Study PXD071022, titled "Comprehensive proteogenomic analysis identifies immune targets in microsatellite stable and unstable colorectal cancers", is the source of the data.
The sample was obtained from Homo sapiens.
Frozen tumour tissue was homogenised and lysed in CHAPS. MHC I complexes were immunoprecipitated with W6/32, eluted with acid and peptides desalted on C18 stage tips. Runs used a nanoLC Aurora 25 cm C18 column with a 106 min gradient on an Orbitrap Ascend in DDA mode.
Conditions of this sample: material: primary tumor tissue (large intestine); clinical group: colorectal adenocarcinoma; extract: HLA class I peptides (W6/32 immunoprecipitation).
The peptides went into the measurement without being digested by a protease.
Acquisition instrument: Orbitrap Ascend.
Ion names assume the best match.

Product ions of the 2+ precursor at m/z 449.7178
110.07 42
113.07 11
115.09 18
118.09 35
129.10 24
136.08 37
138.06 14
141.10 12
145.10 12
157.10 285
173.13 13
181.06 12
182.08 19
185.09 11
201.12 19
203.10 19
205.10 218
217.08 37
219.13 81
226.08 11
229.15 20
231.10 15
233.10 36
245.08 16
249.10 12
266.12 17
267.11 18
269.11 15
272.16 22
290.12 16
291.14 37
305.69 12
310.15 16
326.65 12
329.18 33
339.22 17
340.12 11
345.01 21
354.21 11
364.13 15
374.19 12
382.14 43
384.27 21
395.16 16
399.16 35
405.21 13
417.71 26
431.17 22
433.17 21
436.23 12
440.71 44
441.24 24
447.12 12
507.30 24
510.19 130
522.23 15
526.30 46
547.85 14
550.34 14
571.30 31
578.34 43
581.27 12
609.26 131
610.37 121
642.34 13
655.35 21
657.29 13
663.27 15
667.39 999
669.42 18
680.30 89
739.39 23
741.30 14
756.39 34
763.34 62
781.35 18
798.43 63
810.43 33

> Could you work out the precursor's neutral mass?
Applying (m/z − 1.00728) × 2 yields 897.421 Da.

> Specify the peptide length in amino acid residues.
The peptide is 8 residues long.

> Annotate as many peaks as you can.
118.09: y1, 219.13: y2, 245.08: b2, 382.14: b3, 510.19: b4, 609.26: b5, 680.30: b6, 781.35: b7, 201.12: y2-H2O, 272.16: y3-H2O, 364.13: b3-H2O, 663.27: b6-NH3, 763.34: b7-H2O, 217.08: a2, 581.27: a5, 440.71: parent-H2O++, 395.16: internal EHQ, 436.23: internal HQVA, 110.07: immonium H

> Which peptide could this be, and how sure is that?
DEHQVATV
P(correct): 0.99

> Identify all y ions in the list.
y1 and y2.